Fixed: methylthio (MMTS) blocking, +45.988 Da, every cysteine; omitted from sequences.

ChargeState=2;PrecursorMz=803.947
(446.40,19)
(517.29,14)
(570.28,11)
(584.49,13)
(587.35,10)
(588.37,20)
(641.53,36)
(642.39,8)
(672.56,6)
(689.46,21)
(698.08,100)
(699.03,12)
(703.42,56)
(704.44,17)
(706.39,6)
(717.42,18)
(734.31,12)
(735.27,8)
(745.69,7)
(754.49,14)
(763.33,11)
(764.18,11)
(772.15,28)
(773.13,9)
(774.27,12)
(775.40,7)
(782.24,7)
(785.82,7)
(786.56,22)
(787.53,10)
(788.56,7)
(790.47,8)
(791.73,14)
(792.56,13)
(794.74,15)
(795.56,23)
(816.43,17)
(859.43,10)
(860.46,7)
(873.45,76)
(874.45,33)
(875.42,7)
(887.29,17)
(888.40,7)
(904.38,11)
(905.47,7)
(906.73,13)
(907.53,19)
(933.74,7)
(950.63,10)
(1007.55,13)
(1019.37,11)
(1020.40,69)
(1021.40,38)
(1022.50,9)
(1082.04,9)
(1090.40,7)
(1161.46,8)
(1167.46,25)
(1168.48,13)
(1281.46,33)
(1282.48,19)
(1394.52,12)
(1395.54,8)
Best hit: VLLNM[Oxidation]FGIDAASIVK (prob. 99%)
Modified residues: oxidation on M5; Chemical formula: C73H123N17O21S; Calculated monoisotopic mass: 1605.8800 Da; Organism: Bemisia tabaci; Neutral mass: 1605.879 Da
Assigned peaks: [(698.08, "y13 2+"), (873.45, "y9"), (1020.40, "y10"), (703.42, "y7"), (1021.40, "y10 isotope"), (641.53, "y12 2+"), (1281.46, "y12"), (874.45, "y9 isotope"), (1167.46, "y11"), (588.37, "y6"), (1282.48, "y12 isotope"), (446.40, "y4"), (717.42, "b6-NH3"), (704.44, "y7 isotope"), (816.43, "y8"), (887.29, "b8-NH3"), (794.74, "precursor-H2O 2+"), (754.49, "y14 2+"), (517.29, "y5"), (1168.48, "y11 isotope"), (584.49, "y11 2+"), (734.31, "b6"), (1394.52, "y13"), (774.27, "b7-NH3"), (1019.37, "b9"), (904.38, "b8"), (570.28, "b5-NH3 or y6-H2O"), (587.35, "b5"), (1395.54, "y13 isotope"), (1161.46, "b11"), (1090.40, "b10"), (888.40, "b8-NH3 isotope"), (905.47, "b8 isotope"), (775.40, "b7-NH3 isotope"), (706.39, "a6")]

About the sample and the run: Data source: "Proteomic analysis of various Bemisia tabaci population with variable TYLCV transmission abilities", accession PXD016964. This sample is of Bemisia tabaci origin. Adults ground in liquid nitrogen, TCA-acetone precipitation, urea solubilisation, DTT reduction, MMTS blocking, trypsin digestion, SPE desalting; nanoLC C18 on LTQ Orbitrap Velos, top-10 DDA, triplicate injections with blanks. For digestion, trypsin was used. Spectra from LTQ Orbitrap Velos. Fragment masses are of low resolution, good to about 0.5 m/z.